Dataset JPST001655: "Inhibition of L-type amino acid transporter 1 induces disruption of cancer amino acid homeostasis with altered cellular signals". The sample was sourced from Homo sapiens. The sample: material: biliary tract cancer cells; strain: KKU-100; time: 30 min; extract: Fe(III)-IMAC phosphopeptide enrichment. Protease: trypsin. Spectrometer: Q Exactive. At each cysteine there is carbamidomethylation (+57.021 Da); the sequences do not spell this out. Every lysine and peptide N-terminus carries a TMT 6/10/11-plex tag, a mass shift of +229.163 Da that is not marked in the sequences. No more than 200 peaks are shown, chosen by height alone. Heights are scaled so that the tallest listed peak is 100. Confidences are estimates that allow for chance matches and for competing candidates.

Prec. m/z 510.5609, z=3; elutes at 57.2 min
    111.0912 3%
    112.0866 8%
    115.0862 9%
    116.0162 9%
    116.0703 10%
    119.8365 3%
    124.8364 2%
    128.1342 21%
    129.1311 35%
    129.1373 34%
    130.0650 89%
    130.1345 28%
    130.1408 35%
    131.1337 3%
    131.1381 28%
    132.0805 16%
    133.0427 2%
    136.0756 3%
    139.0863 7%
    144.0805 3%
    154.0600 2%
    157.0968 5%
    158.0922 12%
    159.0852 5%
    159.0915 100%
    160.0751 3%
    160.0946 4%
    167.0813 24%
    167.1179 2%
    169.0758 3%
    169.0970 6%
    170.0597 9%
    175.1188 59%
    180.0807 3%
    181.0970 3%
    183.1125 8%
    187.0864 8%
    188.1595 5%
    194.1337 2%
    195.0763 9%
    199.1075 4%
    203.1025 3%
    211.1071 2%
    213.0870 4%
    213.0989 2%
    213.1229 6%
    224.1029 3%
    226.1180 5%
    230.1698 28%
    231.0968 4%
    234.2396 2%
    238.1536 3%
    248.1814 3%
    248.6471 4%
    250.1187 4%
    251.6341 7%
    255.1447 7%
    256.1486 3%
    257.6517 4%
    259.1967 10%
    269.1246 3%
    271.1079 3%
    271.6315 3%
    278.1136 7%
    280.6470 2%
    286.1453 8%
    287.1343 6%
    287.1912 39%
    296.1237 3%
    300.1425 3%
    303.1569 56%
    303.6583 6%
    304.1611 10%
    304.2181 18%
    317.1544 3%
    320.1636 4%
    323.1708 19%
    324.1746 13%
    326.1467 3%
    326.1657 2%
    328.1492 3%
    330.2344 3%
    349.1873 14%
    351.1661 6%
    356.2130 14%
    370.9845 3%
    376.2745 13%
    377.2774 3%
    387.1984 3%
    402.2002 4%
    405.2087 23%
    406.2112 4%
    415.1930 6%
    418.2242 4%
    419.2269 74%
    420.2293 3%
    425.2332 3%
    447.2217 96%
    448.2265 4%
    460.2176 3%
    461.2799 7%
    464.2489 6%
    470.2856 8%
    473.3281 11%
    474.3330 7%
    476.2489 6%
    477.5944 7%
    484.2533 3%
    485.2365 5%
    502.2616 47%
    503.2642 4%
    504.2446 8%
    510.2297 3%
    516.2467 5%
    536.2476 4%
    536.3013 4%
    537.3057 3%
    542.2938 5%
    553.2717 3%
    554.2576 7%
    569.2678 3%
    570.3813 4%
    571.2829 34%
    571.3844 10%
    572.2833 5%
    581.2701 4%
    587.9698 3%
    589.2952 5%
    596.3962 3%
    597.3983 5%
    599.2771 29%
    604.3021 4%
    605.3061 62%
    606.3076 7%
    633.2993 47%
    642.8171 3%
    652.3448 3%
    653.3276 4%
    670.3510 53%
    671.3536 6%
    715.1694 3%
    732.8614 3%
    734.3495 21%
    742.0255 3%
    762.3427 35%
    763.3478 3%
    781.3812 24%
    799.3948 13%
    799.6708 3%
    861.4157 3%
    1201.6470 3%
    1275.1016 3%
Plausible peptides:
1. GCWEVS[+79.9663]PTER, probability 99%
PTMs: phosphorylation on S6
Error: +1.6 ppm
Intensity explained: 58%
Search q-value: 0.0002
Protein's organism: Homo sapiens
Measured neutral mass: 1528.661 Da
Fragment matches: 112.0866 [imm. R-NH3], 128.1342 [tag reporter], 129.1311 [tag reporter], 129.1373 [tag reporter], 130.1345 [tag reporter], 130.1408 [tag reporter], 131.1337 [tag reporter], 131.1381 [tag reporter], 133.0427 [imm. C(cam)], 158.0922 [y1-NH3], 159.0915 [imm. W], 160.0946 [imm. W 13C], 175.1188 [y1], 181.0970 [internal PT-H2O], 199.1075 [internal PT], 203.1025 [internal TE-CO], 213.0870 [internal TE-H2O], 230.1698 [tag ion], 231.0968 [internal TE], 251.6341 [y4²⁺], 259.1967 [a1], 287.1343 [y2-NH3], 287.1912 [b1], 328.1492 [internal PTE], 387.1984 [y3-H2O], 405.2087 [y3], 406.2112 [y3 13C], 419.2269 [a2], 420.2293 [a2 13C], 447.2217 [b2], 448.2265 [b2 13C], 484.2533 [y4-H2O], 485.2365 [y4-NH3], 502.2616 [y4], 503.2642 [y4 13C], 571.2829 [y5-H3PO4], 572.2833 [y5-H3PO4 13C], 605.3061 [a3], 606.3076 [a3 13C], 633.2993 [b3], 670.3510 [y6-H3PO4], 671.3536 [y6-H3PO4 13C], 734.3495 [a4], 762.3427 [b4], 763.3478 [b4 13C], 799.3948 [y7-H3PO4], 861.4157 [b5]